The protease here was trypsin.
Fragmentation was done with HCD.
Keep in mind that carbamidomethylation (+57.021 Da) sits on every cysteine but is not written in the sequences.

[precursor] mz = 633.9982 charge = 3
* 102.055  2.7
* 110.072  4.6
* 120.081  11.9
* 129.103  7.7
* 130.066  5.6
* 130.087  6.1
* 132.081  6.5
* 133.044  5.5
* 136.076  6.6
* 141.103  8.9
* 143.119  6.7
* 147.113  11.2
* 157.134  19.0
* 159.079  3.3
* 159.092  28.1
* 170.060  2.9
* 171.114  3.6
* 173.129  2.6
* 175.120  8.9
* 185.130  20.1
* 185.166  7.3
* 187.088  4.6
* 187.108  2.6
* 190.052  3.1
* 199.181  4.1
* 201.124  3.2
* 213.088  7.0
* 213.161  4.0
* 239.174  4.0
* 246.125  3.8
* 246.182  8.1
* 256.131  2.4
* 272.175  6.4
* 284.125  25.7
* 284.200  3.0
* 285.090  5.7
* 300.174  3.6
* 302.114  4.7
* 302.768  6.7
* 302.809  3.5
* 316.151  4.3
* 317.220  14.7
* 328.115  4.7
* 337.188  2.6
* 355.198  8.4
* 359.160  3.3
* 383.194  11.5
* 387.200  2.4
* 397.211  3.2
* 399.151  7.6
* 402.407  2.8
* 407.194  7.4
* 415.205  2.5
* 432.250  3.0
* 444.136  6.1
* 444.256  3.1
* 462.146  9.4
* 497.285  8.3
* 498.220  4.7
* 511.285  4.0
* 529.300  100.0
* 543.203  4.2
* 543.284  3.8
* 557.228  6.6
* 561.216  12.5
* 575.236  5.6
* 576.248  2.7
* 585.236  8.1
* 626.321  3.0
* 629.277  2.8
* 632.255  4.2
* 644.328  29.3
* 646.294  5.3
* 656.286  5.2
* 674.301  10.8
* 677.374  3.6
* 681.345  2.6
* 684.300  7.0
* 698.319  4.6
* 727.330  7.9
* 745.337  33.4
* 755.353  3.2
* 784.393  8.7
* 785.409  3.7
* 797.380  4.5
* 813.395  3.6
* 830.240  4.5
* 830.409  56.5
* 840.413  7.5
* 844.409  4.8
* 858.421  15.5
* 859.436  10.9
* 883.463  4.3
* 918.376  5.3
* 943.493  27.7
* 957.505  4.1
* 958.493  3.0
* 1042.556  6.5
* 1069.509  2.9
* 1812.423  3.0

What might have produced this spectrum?
IAVGSDSDLVIWDPDAVK
Estimated confidence: almost certain

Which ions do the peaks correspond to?
129.103 -> y1-H2O; 130.087 -> y1-NH3; 143.119 -> AV-CO internal; 147.113 -> y1; 157.134 -> a2; 159.092 -> immonium W; 171.114 -> AV internal; 185.130 -> b2; 185.166 -> LV-CO internal; 213.088 -> DP internal; 213.161 -> LV internal; 246.182 -> y2; 272.175 -> IW-CO internal; 284.125 -> PDA internal; 284.200 -> b3; 300.174 -> IW internal; 302.114 -> WD internal; 316.151 -> SDL internal; 317.220 -> y3; 328.115 -> DPD internal; 359.160 -> VGSD internal; 383.194 -> PDAV internal; 399.151 -> DPDA internal; 407.194 -> y7-NH3++; 432.250 -> y4; 511.285 -> y5-H2O; 529.300 -> y5; 543.284 -> b6; 626.321 -> y6-H2O; 644.328 -> y6; 727.330 -> b8-H2O; 745.337 -> b8; 830.409 -> y7; 840.413 -> b9-H2O; 858.421 -> b9; 943.493 -> y8; 1042.556 -> y9

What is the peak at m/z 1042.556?
m/z 1042.556 is assigned as y9, that is, the last 9 residues (VIWDPDAVK), charge 1+.

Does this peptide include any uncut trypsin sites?
No missed sites.

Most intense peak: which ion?
That peak, m/z 529.300, is y5: the last 5 residues (PDAVK), charge 1+.

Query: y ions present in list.
y1, y2, y3, y4, y5, y6, y7, y8 and y9.